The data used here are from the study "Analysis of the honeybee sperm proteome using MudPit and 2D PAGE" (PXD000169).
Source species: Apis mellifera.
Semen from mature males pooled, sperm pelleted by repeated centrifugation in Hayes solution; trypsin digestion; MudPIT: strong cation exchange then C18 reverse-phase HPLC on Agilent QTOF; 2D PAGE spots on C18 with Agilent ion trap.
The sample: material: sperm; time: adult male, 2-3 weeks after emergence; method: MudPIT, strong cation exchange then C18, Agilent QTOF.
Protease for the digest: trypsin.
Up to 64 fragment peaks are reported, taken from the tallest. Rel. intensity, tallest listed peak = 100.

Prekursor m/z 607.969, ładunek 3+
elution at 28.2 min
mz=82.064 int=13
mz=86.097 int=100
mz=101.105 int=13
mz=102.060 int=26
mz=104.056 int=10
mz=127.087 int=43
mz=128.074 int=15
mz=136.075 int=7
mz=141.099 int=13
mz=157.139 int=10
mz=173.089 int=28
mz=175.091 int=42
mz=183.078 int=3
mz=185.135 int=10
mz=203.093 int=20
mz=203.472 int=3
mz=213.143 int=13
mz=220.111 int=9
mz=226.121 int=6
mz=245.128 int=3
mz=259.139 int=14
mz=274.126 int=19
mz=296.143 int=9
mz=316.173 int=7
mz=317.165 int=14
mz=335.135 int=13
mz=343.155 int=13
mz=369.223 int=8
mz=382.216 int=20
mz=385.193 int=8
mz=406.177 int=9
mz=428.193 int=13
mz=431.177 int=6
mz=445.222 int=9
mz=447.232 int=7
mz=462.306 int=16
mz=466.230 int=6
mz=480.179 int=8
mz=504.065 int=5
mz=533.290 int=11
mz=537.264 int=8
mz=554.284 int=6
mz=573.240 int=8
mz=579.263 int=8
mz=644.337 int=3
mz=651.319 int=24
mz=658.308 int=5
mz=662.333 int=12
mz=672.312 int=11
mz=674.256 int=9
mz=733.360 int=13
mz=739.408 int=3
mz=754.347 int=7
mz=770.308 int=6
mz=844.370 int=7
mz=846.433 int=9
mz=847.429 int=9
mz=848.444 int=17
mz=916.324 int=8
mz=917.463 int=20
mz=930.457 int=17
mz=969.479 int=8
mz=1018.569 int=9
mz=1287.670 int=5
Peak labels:
ion	m/z
immonium L/I	86.097
immonium M	104.056
a2	175.091
b2	203.093
y2-17	259.139
b3	274.126
int(AML)	316.173
y3-17	445.222
y4	533.290
y5-18	644.337
y5	662.333
y6	733.360
y7	846.433
y7 13C	847.429
y8	917.463
y9	1018.569
y12-17	1287.670
Top hit: AMAMLANTTAIAEAWTR [probable, 90%]
PTMs: none | Molecular formula: C78H128N22O24S2 | Calculated monoisotopic mass: 1820.8913 Da | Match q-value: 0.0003 | Protein match: Tubulin alpha chain (LOC724291, A0A7M7MT55) | Species: Apis mellifera